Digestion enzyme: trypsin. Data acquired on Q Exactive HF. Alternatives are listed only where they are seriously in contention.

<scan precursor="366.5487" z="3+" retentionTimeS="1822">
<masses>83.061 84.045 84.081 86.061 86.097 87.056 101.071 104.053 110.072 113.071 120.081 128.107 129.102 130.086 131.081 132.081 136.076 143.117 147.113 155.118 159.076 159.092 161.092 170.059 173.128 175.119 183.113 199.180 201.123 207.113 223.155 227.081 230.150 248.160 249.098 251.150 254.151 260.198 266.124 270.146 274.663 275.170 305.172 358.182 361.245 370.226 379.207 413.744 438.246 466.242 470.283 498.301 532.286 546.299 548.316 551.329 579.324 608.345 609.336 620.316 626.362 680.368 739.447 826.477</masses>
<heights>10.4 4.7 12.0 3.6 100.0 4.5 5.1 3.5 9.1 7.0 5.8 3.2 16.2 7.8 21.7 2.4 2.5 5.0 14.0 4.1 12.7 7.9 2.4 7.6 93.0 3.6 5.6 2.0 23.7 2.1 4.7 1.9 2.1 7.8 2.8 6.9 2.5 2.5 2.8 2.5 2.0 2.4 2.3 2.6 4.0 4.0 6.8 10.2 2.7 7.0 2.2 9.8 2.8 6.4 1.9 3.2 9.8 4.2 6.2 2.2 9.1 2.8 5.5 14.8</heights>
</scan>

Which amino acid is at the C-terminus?
Residue: lysine (K).

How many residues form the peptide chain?
The peptide has 10 residues.

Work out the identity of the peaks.
y1 +K = 147.11 | y2 +T = 248.16 | y3 +I = 361.25 | y4 +H = 498.30 | y5 +Q = 626.36 | y6 +L = 739.45 | y6^2+ = 370.23 | y7 +S = 826.48 | y7^2+ = 413.74 | y8^2+ +L = 470.28 | b2 +AS = 159.08 | y1-18 = 129.10 | y1-17 = 130.09 | y2-18 = 230.15 | y5-18 = 608.35 | y5-17 = 609.34 | y5-17^2+ = 305.17 | b3-18 = 254.15 | a2 = 131.08 | SL-28 internal = 173.13 | SL-18 internal = 183.11 | SL internal = 201.12 | HI-28 internal = 223.16 | HI internal = 251.15 | QH internal = 266.12 | LQH internal = 379.21 | SLQH internal = 466.24 | immonium Q-17 = 84.05 | immonium K-17 = 84.08 | immonium L/I = 86.10 | immonium Q = 101.07 | immonium H = 110.07

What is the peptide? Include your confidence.
ASLSLQHITK
Chance of being right: 0.99

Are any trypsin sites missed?
Zero.